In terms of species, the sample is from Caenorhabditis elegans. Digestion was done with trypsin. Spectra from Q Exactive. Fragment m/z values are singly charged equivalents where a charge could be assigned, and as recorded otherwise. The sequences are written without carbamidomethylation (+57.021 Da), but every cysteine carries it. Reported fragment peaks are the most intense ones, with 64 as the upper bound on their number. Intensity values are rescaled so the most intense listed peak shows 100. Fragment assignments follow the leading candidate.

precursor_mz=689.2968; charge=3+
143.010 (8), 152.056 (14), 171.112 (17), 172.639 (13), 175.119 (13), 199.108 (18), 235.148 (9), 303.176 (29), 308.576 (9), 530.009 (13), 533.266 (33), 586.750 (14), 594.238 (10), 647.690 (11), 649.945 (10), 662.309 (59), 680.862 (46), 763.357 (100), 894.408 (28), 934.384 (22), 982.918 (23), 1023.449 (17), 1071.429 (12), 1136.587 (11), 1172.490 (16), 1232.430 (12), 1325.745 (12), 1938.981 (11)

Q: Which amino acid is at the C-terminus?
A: It is arginine (R).

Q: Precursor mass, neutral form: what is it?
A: M = (m/z − 1.00728) × 3 = 2064.869 Da.

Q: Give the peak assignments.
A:
ion	m/z
a2	171.112
y1	175.119
b2	199.108
y2	303.176
y4	533.266
b9 2+	586.750
y5	662.309
y6	763.357
y7	894.408
y14 2+	934.384
y15 2+	982.918
y8	1023.449
b9	1172.490

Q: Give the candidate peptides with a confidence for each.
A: TPEDREWEEMTETEQR
Certainty: 99%